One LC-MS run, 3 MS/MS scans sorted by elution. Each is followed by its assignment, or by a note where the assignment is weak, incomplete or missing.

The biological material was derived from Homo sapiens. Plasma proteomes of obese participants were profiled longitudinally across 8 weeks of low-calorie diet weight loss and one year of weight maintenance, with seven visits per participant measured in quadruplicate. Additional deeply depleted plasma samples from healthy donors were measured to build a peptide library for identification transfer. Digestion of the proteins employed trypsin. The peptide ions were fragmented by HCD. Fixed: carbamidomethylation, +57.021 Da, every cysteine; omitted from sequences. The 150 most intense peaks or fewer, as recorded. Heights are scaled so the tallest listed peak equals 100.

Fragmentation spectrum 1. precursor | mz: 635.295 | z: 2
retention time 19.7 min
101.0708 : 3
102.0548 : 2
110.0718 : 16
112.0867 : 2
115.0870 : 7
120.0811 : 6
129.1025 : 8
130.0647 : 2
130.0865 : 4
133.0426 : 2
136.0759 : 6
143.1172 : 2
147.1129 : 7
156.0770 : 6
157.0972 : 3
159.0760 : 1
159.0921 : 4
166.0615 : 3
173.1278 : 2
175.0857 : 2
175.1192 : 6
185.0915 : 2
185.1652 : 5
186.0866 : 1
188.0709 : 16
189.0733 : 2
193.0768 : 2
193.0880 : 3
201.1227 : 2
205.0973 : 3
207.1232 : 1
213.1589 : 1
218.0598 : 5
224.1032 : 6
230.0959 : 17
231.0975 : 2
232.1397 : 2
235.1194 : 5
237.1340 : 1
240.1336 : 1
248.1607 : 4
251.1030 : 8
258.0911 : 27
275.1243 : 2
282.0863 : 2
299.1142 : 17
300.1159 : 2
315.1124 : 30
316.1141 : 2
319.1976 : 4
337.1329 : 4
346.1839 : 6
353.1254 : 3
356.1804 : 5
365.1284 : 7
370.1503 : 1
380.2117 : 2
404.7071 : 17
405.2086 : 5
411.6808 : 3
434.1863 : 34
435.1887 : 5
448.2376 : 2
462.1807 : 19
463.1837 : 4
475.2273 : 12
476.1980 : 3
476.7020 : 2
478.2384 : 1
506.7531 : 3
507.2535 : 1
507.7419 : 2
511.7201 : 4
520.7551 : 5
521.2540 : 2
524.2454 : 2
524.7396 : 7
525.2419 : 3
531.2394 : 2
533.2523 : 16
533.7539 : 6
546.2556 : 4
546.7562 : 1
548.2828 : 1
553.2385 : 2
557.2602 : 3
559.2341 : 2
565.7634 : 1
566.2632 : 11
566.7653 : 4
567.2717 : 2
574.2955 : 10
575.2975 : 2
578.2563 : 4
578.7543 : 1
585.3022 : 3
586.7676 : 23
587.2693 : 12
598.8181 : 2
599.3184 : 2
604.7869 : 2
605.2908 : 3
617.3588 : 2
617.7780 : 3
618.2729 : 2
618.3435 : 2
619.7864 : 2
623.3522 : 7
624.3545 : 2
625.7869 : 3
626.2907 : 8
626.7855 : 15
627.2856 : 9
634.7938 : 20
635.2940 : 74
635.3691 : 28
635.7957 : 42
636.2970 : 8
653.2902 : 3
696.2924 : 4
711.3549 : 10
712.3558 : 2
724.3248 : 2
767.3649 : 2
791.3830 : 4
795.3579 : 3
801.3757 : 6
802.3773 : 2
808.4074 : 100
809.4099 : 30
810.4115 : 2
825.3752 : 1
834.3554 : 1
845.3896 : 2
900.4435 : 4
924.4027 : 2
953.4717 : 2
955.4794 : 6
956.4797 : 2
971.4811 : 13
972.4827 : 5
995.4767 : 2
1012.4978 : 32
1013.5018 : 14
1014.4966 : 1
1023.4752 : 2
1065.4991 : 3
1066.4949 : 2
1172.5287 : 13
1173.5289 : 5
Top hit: PCGFPHVENGR
Confidence in the match: high
Peak assignments: 102.0548 [imm(E)], 110.0718 [imm(H)], 112.0867 [imm(R-NH3)], 120.0811 [imm(F)], 133.0426 [imm(C(cam))], 175.1192 [y1], 205.0973 [int GF], 207.1232 [int PH-CO], 218.0598 [int CG], 230.0959 [a2], 231.0975 [a2+i], 232.1397 [y2], 235.1194 [int PH], 237.1340 [int HV], 258.0911 [b2], 315.1124 [b3], 316.1141 [b3+i], 346.1839 [y3], 356.1804 [y6^2], 365.1284 [int CGF], 404.7071 [y7^2], 405.2086 [y7^2+i], 434.1863 [a4], 435.1887 [a4+i], 462.1807 [b4], 463.1837 [b4+i], 475.2273 [y4], 478.2384 [y8^2], 506.7531 [y9^2], 507.2535 [y9^2+i], 531.2394 [a5], 559.2341 [b5], 574.2955 [y5], 575.2975 [y5+i], 578.2563 [y10-NH3^2], 578.7543 [y10-NH3^2+i], 586.7676 [y10^2], 587.2693 [y10^2+i], 626.2907 [precursor-H2O^2], 626.7855 [precursor-NH3^2], 627.2856 [precursor-NH3^2+i], 635.2940 [precursor^2], 635.7957 [precursor^2+i], 636.2970 [precursor^2+2i], 696.2924 [b6], 711.3549 [y6], 712.3558 [y6+i], 767.3649 [a7], 791.3830 [y7-NH3], 795.3579 [b7], 808.4074 [y7], 809.4099 [y7+i], 810.4115 [y7+2i], 924.4027 [b8], 955.4794 [y8], 956.4797 [y8+i], 995.4767 [y9-NH3], 1012.4978 [y9], 1013.5018 [y9+i], 1014.4966 [y9+2i], 1172.5287 [y10], 1173.5289 [y10+i]

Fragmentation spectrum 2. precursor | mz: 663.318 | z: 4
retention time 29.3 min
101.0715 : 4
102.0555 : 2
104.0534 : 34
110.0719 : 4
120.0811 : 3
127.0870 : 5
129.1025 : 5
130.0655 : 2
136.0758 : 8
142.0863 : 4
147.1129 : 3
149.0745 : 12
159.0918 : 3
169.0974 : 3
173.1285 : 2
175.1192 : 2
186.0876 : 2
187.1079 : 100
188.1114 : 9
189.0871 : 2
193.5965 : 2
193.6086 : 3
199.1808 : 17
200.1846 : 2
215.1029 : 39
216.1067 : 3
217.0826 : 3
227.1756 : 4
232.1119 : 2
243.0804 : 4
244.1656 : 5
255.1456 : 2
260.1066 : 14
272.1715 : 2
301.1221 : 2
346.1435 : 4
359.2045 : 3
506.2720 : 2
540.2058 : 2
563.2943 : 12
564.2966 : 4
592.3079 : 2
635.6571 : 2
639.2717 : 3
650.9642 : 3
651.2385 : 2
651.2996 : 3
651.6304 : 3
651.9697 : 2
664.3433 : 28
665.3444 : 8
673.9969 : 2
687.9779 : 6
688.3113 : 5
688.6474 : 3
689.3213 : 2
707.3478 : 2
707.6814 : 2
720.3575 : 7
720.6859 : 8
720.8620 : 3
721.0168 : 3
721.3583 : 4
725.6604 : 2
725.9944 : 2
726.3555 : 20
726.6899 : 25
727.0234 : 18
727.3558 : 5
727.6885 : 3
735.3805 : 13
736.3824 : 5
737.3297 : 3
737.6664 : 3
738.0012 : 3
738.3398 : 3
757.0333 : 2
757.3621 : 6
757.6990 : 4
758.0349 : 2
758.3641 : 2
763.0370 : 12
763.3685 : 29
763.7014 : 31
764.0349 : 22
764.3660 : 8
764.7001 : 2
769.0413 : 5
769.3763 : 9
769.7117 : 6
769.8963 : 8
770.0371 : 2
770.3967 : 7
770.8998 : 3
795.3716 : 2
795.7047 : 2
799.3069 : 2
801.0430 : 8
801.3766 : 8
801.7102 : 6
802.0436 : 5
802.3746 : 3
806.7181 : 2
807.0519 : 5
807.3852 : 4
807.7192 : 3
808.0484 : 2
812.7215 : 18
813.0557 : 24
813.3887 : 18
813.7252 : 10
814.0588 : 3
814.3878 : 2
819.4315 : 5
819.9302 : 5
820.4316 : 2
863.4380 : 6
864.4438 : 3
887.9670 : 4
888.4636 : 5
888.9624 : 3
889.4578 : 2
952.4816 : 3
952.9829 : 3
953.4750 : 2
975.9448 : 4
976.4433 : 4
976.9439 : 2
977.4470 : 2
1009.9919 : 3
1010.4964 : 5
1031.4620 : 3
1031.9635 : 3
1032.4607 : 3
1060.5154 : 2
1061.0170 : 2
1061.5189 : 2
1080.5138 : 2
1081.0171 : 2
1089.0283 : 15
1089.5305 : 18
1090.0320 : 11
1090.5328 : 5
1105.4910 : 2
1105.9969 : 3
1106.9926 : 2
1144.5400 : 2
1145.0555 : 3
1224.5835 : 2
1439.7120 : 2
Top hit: DVMQGTDEHVVCKVQHPN[Deamidated]GNKEK
Confidence in the match: medium
Alternative assignments: DVMQGTDEHVVCKVQ[Deamidated]HPNGNKEK, very low; DVMQGTDEHVVCKVQHPNGN[Deamidated]KEK, very low
The fragments leave the site open.
Peak assignments for the leading candidate: 101.0715 [imm(Q)], 102.0555 [imm(E)], 104.0534 [imm(M)], 110.0719 [imm(H)], 129.1025 [y1-H2O], 147.1129 [y1], 186.0876 [int QG], 187.1079 [a2], 188.1114 [a2+i], 189.0871 [int TD-CO], 215.1029 [b2], 216.1067 [b2+i], 217.0826 [int TD], 232.1119 [int MQ-CO], 260.1066 [int MQ], 346.1435 [b3], 592.3079 [y15^3], 707.3478 [y18^3], 707.6814 [y18^3+i], 720.3575 [y12^2], 720.8620 [y12^2+i], 721.3583 [y12^2+2i], 726.3555 [y19^3], 726.6899 [y19^3+i], 727.0234 [y19^3+2i], 727.3558 [y19^3+3i], 769.0413 [y20^3], 769.3763 [y20^3+i], 769.7117 [y20^3+2i], 769.8963 [y13^2], 770.3967 [y13^2+i], 770.8998 [y13^2+2i], 812.7215 [y21^3], 813.0557 [y21^3+i], 813.3887 [y21^3+2i], 813.7252 [y21^3+3i], 819.4315 [y14^2], 819.9302 [y14^2+i], 820.4316 [y14^2+2i], 887.9670 [y15^2], 888.4636 [y15^2+i], 888.9624 [y15^2+2i], 889.4578 [y15^2+3i], 952.4816 [y16^2], 952.9829 [y16^2+i], 1009.9919 [y17^2], 1010.4964 [y17^2+i], 1060.5154 [y18^2], 1061.0170 [y18^2+i], 1061.5189 [y18^2+2i], 1080.5138 [y19-NH3^2], 1081.0171 [y19-NH3^2+i], 1089.0283 [y19^2], 1089.5305 [y19^2+i], 1090.0320 [y19^2+2i], 1090.5328 [y19^2+3i], 1144.5400 [y20-NH3^2], 1439.7120 [y12]

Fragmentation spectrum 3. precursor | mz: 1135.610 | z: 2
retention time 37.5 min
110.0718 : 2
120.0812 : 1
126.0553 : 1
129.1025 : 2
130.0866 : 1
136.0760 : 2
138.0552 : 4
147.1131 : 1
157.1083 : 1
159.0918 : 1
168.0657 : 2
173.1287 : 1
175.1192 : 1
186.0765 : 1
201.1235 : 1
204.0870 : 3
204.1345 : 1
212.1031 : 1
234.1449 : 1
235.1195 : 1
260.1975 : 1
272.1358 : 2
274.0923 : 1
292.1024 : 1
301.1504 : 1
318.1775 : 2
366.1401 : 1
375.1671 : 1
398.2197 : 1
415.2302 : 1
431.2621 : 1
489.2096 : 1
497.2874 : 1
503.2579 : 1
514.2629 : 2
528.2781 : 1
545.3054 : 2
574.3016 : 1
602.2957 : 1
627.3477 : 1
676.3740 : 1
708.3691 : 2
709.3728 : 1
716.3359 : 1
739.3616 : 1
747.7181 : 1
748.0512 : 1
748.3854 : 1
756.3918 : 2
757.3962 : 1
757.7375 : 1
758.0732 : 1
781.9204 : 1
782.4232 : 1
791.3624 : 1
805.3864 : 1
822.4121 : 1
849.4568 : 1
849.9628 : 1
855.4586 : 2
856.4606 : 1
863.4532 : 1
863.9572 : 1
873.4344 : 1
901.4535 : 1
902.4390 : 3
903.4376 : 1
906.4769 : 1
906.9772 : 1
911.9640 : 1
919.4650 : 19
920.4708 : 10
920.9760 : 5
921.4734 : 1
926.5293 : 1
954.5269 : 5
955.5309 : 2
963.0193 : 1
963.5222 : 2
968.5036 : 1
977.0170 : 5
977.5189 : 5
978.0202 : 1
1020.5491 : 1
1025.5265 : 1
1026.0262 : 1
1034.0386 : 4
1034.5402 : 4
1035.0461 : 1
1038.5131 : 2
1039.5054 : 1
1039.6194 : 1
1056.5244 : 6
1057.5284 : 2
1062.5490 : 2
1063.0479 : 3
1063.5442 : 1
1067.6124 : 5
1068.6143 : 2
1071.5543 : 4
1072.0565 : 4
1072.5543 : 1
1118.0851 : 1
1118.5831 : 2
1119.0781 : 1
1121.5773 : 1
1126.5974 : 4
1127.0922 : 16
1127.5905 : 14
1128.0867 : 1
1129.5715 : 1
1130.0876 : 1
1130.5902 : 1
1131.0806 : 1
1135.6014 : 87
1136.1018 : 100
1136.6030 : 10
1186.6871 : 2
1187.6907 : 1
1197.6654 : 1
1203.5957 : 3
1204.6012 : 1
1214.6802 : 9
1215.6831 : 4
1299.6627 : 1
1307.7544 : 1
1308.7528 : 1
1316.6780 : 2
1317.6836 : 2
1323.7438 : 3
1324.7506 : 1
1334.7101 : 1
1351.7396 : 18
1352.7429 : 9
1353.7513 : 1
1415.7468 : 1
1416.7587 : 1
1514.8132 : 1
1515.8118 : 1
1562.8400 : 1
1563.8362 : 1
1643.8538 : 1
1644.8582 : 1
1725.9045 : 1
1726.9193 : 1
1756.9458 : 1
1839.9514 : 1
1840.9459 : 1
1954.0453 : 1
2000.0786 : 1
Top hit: RDLEIEVVLFHPNYNINGK
Confidence in the match: fairly high
Peak assignments: 110.0718 [imm(H)], 120.0812 [imm(F)], 129.1025 [y1-H2O], 130.0866 [y1-NH3], 136.0760 [imm(Y)], 147.1131 [y1], 204.1345 [y2], 212.1031 [int PN], 235.1195 [int HP], 272.1358 [b2], 301.1504 [y3-NH3], 318.1775 [y3], 375.1671 [int PNY], 398.2197 [int LFH], 431.2621 [y4], 489.2096 [int PNYN], 497.2874 [int VLFH], 514.2629 [b4], 528.2781 [y5-NH3], 545.3054 [y5], 602.2957 [y10^2], 627.3477 [b5], 676.3740 [b11^2], 708.3691 [y6], 709.3728 [y6+i], 716.3359 [int PNYNIN], 739.3616 [b6-NH3], 756.3918 [b6], 757.3962 [b6+i], 781.9204 [b13^2], 782.4232 [b13^2+i], 805.3864 [y7-NH3], 822.4121 [y7], 855.4586 [b7], 856.4606 [b7+i], 863.4532 [b14^2], 863.9572 [b14^2+i], 902.4390 [y8-NH3], 903.4376 [y8-NH3+i], 911.9640 [b15-NH3^2], 919.4650 [y8], 920.4708 [y8+i], 921.4734 [y8+2i], 926.5293 [a8], 954.5269 [b8], 955.5309 [b8+i], 968.5036 [b16-NH3^2], 977.0170 [b16^2], 977.5189 [b16^2+i], 978.0202 [b16^2+2i], 1025.5265 [b17-NH3^2], 1026.0262 [b17-NH3^2+i], 1034.0386 [b17^2], 1034.5402 [b17^2+i], 1035.0461 [b17^2+2i], 1039.6194 [a9], 1056.5244 [y9], 1057.5284 [y9+i], 1062.5490 [b18^2], 1063.0479 [b18^2+i], 1063.5442 [b18^2+2i], 1067.6124 [b9], 1068.6143 [b9+i], 1126.5974 [precursor-H2O^2], 1127.0922 [precursor-NH3^2], 1127.5905 [precursor-NH3^2+i], 1128.0867 [precursor-NH3^2+2i], 1135.6014 [precursor^2], 1136.1018 [precursor^2+i], 1136.6030 [precursor^2+2i], 1186.6871 [a10], 1187.6907 [a10+i], 1203.5957 [y10], 1204.6012 [y10+i], 1214.6802 [b10], 1215.6831 [b10+i], 1316.6780 [y11], 1317.6836 [y11+i], 1323.7438 [a11], 1324.7506 [a11+i], 1334.7101 [b11-NH3], 1351.7396 [b11], 1352.7429 [b11+i], 1353.7513 [b11+2i], 1415.7468 [y12], 1416.7587 [y12+i], 1514.8132 [y13], 1515.8118 [y13+i], 1562.8400 [b13], 1563.8362 [b13+i], 1643.8538 [y14], 1644.8582 [y14+i], 1725.9045 [b14], 1726.9193 [b14+i], 1756.9458 [y15], 1839.9514 [b15], 1840.9459 [b15+i]